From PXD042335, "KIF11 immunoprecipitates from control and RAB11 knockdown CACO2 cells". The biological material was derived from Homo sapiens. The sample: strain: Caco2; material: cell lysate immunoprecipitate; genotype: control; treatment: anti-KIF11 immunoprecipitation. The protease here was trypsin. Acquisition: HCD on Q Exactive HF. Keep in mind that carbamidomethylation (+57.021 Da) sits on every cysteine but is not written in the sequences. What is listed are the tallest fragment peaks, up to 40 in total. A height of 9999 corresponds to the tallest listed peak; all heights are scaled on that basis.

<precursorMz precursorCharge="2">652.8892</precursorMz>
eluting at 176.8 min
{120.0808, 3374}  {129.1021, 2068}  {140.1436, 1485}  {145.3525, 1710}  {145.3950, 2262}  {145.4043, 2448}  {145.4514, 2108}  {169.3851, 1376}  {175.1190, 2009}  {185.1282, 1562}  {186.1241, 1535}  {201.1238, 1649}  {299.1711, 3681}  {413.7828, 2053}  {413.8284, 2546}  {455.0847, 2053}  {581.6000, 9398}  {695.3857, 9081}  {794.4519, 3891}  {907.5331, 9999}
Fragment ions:
ion	m/z
immonium F	120.0808
y1+	175.1190
b2+	185.1282
b3+	299.1711
y5+	695.3857
y6+	794.4519
y7+	907.5331
Best match: ALNVLVPIFYR (near certain)
Calculated mass: 1303.7652 Da | Mass error: -1.1 ppm | Matched intensity: 51% | Bond coverage: 6 of 10 | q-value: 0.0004 | Order not fixed by the main ion series: A1-L2, P7-Y10